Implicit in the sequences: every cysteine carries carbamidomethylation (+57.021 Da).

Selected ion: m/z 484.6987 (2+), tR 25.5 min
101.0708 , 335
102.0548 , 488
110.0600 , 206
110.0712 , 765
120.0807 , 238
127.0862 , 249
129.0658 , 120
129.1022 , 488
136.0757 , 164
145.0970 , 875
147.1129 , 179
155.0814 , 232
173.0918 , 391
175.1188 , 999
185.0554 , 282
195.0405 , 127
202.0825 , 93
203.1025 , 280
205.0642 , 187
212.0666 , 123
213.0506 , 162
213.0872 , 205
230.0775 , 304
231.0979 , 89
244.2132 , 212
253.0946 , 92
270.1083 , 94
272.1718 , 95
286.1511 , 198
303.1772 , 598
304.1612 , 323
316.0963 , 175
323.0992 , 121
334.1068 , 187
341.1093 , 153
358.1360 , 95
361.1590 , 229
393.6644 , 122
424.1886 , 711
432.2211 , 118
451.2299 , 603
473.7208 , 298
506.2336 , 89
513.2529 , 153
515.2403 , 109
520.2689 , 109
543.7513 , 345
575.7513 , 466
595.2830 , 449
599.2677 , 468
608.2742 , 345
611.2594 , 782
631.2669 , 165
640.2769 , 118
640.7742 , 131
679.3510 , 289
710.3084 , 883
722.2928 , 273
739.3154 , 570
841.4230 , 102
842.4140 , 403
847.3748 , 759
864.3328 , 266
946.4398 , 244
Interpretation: DNQCFER
P(correct): 99%
Calculated monoisotopic mass: 967.3818 Da; Backbone bonds with an ion: 5 of 6; Residues the ladder does not order: D1-N2
Explained peaks: {"101.0708": "Imm-Q", "102.0548": "Imm-E", "120.0807": "Imm-F", "175.1188": "y1", "202.0825": "a2", "212.0666": "b2-H2O", "213.0506": "b2-NH3", "230.0775": "b2", "286.1511": "y2-H2O", "304.1612": "y2", "341.1093": "b3-NH3", "358.1360": "b3", "361.1590": "y5-H2O^2+", "451.2299": "y3", "611.2594": "y4", "722.2928": "y5-NH3", "739.3154": "y5"}
Probable second peptide in the scan: ATEGM(+15.99)VHDYEQR (3+, m/z 484.55): b2 173.0918, y2 303.1772, y3 432.2211, y4 595.2830, y5 710.3084, y7 946.4398

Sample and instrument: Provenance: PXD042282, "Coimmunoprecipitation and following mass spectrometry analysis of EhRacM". Species of origin: Entamoeba histolytica HM-1:IMSS. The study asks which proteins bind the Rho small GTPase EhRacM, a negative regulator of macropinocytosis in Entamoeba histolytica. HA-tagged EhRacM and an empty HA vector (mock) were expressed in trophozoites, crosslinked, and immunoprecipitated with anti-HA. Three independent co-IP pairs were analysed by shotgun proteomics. The sample: strain: HM-1:IMSS; material: trophozoites; genotype: HA-EhRacM overexpression; treatment: DSP crosslinking; medium: BIS medium; extract: anti-HA co-immunoprecipitation eluate. The enzyme used for digestion was trypsin. Measurements were performed with Orbitrap Fusion Lumos as the instrument.